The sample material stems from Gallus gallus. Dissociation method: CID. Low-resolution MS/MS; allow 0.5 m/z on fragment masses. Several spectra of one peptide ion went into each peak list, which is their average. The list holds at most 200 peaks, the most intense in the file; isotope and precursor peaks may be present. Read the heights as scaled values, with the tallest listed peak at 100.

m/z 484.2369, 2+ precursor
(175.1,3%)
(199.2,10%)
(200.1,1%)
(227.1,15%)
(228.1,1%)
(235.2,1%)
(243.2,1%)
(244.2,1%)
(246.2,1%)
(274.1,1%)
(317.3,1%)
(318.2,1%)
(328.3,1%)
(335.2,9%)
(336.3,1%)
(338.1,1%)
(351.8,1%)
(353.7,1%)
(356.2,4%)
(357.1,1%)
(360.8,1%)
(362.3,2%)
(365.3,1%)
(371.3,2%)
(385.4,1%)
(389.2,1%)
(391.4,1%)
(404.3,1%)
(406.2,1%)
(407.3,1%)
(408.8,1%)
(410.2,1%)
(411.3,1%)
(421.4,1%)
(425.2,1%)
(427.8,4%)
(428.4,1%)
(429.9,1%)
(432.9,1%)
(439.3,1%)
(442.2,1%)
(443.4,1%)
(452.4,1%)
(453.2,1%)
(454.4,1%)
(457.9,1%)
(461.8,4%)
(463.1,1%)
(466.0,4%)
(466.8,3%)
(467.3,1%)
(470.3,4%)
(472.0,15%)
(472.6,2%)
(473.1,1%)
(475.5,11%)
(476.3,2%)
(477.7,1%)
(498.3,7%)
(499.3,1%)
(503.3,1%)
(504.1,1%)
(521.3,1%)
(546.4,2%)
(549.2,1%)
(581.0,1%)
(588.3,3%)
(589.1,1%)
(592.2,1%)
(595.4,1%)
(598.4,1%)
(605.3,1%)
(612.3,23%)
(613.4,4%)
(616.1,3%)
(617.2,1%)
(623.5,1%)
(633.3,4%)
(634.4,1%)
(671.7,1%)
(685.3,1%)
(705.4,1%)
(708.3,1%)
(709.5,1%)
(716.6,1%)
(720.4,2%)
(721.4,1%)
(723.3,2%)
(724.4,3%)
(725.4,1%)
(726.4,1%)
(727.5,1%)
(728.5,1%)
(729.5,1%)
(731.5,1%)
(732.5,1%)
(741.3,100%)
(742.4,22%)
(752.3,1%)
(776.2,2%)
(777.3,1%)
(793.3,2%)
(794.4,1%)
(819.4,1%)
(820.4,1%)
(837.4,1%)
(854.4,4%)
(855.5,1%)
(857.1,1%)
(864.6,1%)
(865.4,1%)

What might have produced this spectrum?
LLENYC(cam)R
Probability correct: 0.99

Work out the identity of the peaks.
| m/z | ion |
|---|---|
| 741.3 | y5 |
| 612.3 | y4 |
| 742.4 | y5 13C |
| 227.1 | b2 |
| 475.5 | precursor-H2O++ |
| 199.2 | a2 |
| 335.2 | y2 |
| 498.3 | y3 |
| 633.3 | b5 |
| 854.4 | y6 |
| 613.4 | y4 13C |
| 470.3 | b4 |
| 356.2 | b3 |
| 427.8 | y6++ |
| 175.1 | y1 |
| 723.3 | y5-H2O |
| 371.3 | y5++ |
| 855.5 | y6 13C |
| 499.3 | y3 13C |
| 634.4 | b5 13C |
| 357.1 | b3 13C |

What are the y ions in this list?
y1, y2, y3, y4, y5 and y6.